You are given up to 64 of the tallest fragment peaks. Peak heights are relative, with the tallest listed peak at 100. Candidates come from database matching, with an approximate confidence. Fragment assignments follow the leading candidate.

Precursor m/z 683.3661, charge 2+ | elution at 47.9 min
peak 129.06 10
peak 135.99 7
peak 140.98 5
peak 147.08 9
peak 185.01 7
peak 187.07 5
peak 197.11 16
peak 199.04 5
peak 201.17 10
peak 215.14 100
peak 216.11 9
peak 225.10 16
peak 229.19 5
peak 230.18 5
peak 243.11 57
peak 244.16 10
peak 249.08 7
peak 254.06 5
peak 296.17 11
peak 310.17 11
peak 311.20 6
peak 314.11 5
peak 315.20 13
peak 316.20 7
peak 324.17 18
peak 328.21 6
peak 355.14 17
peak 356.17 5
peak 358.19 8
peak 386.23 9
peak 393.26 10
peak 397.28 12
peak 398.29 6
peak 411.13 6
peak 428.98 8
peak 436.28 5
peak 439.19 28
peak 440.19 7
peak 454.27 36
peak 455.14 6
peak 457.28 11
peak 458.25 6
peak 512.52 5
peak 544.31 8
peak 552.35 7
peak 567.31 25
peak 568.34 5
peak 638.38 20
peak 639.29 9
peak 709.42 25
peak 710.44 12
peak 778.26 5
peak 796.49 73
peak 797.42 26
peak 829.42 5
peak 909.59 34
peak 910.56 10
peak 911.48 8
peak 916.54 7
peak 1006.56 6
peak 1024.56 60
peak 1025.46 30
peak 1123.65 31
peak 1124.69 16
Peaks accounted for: 147.08 y1 | 310.17 y2 | 397.28 y3 | 454.27 y4 | 567.31 y5 | 638.38 y6 | 709.42 y7 | 355.14 y7^2+ | 796.49 y8 | 909.59 y9 | 1024.56 y10 | 1123.65 y11 | 243.11 b2 | 457.28 b4 | 129.06 y1-18 | 436.28 y4-18 | 1006.56 y10-18 | 225.10 b2-18 | 324.17 b3-18 | 439.19 b4-18 | 552.35 b5-18 | 215.14 a2 | 314.11 a3 | 135.99 Imm-Y | 455.14 y4 isotope | 568.34 y5 isotope | 639.29 y6 isotope | 797.42 y8 isotope | 910.56 y9 isotope | 1025.46 y10 isotope | 1124.69 y11 isotope
Call: ELVDLSAALGSYK, 0.99
Modifications: none
Formula: C61H100N14O21
Bonds covered: 11 of 12
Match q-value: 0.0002
Protein match: DUF1836 domain-containing protein (Ccel_3211, B8I0U5)
Position in protein: 12-24
Organism: Ruminiclostridium cellulolyticum
Neutral mass: 1364.718 Da

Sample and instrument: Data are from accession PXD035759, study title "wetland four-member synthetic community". Digest: trypsin. Precursors were fragmented using HCD; instrument: LTQ Orbitrap Elite. MS2 resolution: low (0.5 m/z tolerance).